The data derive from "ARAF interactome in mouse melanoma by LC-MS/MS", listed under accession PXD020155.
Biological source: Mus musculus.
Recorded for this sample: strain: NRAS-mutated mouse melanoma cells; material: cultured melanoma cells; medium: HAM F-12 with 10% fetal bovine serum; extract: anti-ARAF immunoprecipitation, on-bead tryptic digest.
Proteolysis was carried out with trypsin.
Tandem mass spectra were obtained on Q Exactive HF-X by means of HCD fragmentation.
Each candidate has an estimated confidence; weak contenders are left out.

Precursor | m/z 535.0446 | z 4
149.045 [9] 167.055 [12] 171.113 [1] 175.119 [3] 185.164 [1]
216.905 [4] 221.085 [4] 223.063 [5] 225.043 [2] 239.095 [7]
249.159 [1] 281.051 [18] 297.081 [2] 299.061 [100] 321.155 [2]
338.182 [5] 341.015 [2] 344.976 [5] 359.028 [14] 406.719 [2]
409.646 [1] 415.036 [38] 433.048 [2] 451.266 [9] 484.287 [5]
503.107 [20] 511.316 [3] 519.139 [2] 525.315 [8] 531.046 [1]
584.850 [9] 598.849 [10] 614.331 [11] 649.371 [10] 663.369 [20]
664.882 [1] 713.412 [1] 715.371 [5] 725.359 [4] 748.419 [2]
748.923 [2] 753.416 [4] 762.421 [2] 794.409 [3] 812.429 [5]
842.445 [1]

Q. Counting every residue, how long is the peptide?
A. It contains 18 residues.

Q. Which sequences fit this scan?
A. IVRDIRPGAAFEPTYIYR [secure]

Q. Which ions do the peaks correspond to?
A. y1 175.119 | a2 185.164 | y2-17 321.155 | y2 338.182 | y6^2+ 406.719 | y3 451.266 | b4 484.287 | b10^2+ 525.315 | b11^2+ 598.849 | y4 614.331 | b12^2+ 663.369 | y5 715.371 | b14-18^2+ 753.416 | b14^2+ 762.421 | y6 812.429

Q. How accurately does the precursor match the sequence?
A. The calculated m/z equals 535.0443; accordingly, the error equals +0.6 ppm.

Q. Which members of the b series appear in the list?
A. b4, b10, b11, b12 and b14.

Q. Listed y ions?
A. y1, y2, y3, y4, y5 and y6.